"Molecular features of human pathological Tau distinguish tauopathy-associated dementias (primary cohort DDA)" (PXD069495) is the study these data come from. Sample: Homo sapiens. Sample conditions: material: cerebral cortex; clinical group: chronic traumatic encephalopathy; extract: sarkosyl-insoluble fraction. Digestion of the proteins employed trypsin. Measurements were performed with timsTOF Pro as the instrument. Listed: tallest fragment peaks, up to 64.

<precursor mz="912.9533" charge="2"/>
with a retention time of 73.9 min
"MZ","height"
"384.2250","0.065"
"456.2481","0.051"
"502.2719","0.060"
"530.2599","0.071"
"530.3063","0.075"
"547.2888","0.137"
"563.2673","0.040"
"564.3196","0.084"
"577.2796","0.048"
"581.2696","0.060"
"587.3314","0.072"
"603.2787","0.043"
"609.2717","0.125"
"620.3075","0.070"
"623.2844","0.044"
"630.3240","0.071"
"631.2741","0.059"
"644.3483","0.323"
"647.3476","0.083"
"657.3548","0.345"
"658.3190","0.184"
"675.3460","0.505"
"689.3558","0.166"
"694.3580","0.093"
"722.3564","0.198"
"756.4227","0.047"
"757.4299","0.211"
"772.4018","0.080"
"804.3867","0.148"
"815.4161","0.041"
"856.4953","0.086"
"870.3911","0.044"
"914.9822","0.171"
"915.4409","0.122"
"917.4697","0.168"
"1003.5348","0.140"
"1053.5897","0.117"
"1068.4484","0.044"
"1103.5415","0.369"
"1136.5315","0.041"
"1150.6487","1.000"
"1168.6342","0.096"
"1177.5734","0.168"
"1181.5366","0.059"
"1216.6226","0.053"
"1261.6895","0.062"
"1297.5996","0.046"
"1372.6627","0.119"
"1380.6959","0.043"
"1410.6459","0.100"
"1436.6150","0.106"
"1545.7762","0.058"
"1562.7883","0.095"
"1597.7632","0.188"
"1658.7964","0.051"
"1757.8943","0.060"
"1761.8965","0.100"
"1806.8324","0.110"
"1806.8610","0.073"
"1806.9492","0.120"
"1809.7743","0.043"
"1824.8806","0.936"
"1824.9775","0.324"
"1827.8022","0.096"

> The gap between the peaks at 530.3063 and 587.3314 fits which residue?
The distance between the peaks is 57.0251, which fits the residue mass of glycine (G), 57.0215.

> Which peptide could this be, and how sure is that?
FDTGNLC[Propionamide]M[Oxidation]VIGGANLGR
Posterior probability: 0.99

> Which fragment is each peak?
y10²⁺	502.2719
y5	530.3063
y6	587.3314
b6-NH3	631.2741
y7	644.3483
y8	757.4299
y9	856.4953
y10	1003.5348
b9	1068.4484
y11	1177.5734
b10	1181.5366
y15	1562.7883
precursor	1824.8806

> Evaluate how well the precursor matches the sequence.
Calculation gives m/z 912.9402, hence an error of +14.4 ppm.

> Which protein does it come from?
Small ribosomal subunit protein eS4, Y isoform 1 (RPS4Y1, P22090), residues 175 to 191.